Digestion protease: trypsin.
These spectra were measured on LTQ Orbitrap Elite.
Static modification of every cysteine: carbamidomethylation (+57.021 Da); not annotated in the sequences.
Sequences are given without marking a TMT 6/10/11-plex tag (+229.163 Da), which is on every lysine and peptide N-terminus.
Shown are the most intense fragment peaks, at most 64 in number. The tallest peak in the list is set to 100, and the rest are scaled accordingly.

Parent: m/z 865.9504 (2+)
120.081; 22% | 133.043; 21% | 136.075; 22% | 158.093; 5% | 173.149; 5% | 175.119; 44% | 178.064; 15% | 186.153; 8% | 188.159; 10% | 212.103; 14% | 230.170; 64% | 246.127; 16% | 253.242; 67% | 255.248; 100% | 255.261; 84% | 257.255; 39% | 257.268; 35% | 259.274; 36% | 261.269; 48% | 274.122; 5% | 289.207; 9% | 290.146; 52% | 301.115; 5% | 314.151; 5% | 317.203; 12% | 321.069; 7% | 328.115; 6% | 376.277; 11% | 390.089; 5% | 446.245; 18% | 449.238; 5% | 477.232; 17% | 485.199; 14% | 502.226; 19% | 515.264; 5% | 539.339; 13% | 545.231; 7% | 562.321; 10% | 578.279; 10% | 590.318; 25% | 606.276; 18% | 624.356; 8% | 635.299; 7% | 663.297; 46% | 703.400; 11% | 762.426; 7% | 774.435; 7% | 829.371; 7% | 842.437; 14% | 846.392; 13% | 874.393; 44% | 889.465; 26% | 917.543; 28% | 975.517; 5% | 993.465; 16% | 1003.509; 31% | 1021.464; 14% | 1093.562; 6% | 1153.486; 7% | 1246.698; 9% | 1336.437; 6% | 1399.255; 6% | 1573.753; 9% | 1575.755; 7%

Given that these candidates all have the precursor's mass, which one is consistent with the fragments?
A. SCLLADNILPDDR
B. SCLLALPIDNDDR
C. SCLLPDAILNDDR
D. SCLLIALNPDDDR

Option A: SCLLADNILPDDR.

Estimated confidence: 99%
Explained peaks: 133.04 immonium C(cam), 158.09 y1-NH3, 175.12 y1, 230.17 cleaved tag, 289.21 a1, 290.15 y2, 301.12 int. ADN, 317.20 b1, 328.12 int. PDD, 449.24 a2, 477.23 b2, 485.20 y4-NH3, 502.23 y4, 562.32 a3, 590.32 b3, 703.40 b4, 774.44 b5, 842.44 y7, 889.47 b6, 975.52 a7, 1003.51 b7